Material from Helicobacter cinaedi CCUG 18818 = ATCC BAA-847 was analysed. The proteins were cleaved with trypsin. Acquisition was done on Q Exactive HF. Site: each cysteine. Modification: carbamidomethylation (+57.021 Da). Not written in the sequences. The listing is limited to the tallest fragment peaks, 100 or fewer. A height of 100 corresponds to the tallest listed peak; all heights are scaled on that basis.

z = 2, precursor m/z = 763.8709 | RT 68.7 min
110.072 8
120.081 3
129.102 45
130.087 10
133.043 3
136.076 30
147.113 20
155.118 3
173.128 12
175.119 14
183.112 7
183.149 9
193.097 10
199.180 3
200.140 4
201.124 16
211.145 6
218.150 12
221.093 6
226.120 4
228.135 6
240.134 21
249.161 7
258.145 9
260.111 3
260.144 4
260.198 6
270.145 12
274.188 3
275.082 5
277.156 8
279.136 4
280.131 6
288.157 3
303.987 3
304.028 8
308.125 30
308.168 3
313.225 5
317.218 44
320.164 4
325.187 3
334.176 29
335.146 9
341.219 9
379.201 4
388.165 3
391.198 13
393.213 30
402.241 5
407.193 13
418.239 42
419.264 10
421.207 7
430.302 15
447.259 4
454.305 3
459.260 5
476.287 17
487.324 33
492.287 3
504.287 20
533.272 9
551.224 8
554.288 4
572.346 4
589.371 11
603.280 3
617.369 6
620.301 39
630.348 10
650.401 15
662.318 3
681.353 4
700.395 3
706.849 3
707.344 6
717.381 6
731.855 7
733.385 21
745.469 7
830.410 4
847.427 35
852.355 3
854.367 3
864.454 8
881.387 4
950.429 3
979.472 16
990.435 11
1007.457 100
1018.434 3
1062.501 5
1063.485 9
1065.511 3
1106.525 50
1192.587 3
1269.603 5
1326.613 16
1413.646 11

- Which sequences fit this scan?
    ISGYVCNLSDGSVR, high, 99%

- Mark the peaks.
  [(133.04, "Imm-C(cam)"), (136.08, "Imm-Y"), (173.13, "a_2"), (175.12, "y_1"), (183.11, "b_2-H2O"), (193.10, "int. GY-CO"), (200.14, "int. NL-CO"), (201.12, "b_2"), (221.09, "int. GY"), (228.14, "int. NL"), (240.13, "b_3-H2O"), (258.15, "b_3"), (274.19, "y_2"), (275.08, "int. CN"), (308.13, "int. SGY"), (320.16, "int. GYV"), (388.17, "int. CNL"), (393.21, "a_4"), (407.19, "int. SGYV"), (418.24, "y_4"), (421.21, "b_4"), (533.27, "y_5"), (603.28, "y_6-NH3"), (620.30, "y_6"), (733.39, "y_7"), (847.43, "y_8"), (990.44, "y_9-NH3"), (1007.46, "y_9"), (1106.53, "y_10"), (1326.61, "y_12"), (1413.65, "y_13")]

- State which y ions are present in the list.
  y1, y2, y4, y5, y6, y7, y8, y9, y10, y12 and y13.